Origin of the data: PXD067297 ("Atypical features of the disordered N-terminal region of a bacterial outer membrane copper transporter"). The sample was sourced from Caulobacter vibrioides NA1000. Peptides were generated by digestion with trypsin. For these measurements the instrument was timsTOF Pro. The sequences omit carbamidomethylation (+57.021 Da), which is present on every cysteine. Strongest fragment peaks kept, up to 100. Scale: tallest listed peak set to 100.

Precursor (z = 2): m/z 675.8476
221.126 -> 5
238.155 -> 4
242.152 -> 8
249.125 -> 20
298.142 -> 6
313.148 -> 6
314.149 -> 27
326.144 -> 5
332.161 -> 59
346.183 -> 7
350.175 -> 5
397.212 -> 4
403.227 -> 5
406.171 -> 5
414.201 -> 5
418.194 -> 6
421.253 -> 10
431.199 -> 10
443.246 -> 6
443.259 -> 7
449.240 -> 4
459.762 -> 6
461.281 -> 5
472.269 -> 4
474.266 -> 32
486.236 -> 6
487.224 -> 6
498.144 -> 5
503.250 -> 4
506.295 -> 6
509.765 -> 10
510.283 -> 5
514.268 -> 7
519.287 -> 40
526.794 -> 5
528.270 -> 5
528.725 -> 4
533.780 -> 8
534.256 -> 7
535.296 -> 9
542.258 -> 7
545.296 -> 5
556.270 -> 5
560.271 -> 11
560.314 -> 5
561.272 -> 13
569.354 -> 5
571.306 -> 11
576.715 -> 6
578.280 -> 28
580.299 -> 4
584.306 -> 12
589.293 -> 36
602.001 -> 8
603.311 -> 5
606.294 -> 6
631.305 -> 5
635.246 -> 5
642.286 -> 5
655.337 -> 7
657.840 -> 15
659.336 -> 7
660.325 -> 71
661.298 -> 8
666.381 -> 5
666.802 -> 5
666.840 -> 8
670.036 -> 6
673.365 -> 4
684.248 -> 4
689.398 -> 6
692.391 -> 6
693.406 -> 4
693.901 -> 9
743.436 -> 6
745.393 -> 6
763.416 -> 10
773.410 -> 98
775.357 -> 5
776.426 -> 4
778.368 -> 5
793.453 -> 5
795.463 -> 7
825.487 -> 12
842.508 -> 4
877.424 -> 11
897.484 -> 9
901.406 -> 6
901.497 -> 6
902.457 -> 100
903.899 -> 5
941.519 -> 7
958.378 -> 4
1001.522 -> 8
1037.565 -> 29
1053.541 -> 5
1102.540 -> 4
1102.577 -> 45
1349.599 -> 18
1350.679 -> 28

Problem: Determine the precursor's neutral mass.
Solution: It comes to 1349.681 Da, via (m/z − 1.00728) × 2.

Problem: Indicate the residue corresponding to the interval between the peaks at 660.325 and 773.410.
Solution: The residue matching the gap of 113.085 is leucine or isoleucine (L/I), residue mass 113.084.

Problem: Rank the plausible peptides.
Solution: FTTVELADLDAR (confidence 0.99)

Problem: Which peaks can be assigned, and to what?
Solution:
y8	902.457
y7	773.410
y6	660.325
b3-H2O	332.161
y10	1102.577
y5	589.293
y4	474.266
precursor	1350.679
b5	578.280
b2	249.125
b5-H2O	560.271
b8	877.424
precursor-H2O++	666.840
y9	1001.522
TVEL internal	443.246
a2	221.126
b3	350.175
b6-H2O	673.365
b4	449.240